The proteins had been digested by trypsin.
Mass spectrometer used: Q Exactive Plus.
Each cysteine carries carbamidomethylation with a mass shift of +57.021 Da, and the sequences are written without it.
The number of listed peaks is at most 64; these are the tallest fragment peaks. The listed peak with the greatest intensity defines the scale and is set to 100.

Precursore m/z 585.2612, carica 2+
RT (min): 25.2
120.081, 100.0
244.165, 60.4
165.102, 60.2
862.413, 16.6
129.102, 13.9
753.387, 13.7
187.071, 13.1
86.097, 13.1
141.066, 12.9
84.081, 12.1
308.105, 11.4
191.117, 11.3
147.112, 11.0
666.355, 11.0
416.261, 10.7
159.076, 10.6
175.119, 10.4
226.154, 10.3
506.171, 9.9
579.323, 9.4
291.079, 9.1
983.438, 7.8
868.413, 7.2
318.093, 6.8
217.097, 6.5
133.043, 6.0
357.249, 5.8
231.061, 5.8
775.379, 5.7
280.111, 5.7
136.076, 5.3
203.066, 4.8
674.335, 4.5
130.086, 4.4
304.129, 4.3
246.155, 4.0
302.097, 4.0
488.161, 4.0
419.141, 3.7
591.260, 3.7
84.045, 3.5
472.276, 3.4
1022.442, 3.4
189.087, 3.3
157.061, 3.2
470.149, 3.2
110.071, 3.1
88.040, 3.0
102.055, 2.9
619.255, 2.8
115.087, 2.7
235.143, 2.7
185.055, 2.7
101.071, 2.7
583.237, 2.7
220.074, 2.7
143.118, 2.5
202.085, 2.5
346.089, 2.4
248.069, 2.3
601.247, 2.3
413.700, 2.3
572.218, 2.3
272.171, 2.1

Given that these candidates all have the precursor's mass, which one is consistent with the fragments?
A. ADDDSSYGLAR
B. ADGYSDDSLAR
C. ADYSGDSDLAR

ADDDSSYGLAR, listed as A. Matching the b and y ions to the spectrum gives 10 for A, 4 for B and 4 for C.

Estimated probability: 0.90
Peak identities:
| m/z | ion |
|---|---|
| 175.12 | y1 |
| 246.16 | y2 |
| 416.26 | y4 |
| 579.32 | y5 |
| 666.36 | y6 |
| 753.39 | y7 |
| 868.41 | y8 |
| 983.44 | y9 |
| 187.07 | b2 |
| 302.10 | b3 |
| 159.08 | a2 |
| 318.09 | DDS internal |
| 346.09 | DDD internal |
| 86.10 | L/I immonium |
| 88.04 | D immonium |
| 136.08 | Y immonium |